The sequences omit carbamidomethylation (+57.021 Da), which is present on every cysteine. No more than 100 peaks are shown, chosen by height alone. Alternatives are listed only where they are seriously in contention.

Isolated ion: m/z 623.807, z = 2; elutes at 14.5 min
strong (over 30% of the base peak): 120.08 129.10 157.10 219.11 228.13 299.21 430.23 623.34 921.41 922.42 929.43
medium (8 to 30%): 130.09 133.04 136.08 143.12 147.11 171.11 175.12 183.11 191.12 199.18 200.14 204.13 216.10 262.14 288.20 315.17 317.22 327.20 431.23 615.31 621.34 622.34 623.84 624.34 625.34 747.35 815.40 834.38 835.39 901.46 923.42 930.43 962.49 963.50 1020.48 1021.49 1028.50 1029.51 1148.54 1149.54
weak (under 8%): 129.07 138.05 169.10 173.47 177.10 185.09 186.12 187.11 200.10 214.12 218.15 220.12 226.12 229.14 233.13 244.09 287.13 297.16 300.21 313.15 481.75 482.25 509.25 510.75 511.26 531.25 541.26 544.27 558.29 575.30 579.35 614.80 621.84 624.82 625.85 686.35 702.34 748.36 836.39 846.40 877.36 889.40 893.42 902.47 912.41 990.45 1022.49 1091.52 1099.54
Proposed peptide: FAVNEQQPADK
Estimated confidence: 99%
Modified residues: none
Cleavages seen: 9 of 10
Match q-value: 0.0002
Observed mass: 1245.599 Da
Order not fixed by the main ion series: P8-A9
Peak assignments:
| m/z | ion |
|---|---|
| 120.08 | imm. F |
| 129.10 | y1-H2O |
| 130.09 | y1-NH3 |
| 147.11 | y1 |
| 191.12 | a2 |
| 219.11 | b2 |
| 220.12 | b2 isotope |
| 262.14 | y2 |
| 297.16 | int(QPA) |
| 315.17 | y3-H2O |
| 430.23 | y4 |
| 431.23 | y4 isotope |
| 541.26 | y5-NH3 |
| 558.29 | y5 |
| 614.80 | prec-H2O^2+ |
| 686.35 | y6 |
| 815.40 | y7 |
| 912.41 | y8-NH3 |
| 929.43 | y8 |
| 930.43 | y8 isotope |
| 1028.50 | y9 |
| 1029.51 | y9 isotope |
| 1099.54 | y10 |

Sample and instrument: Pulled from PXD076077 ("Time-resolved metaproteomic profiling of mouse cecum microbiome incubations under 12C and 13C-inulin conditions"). enzyme=trypsin. MS2 spectra: HCD, acquired on Orbitrap Fusion.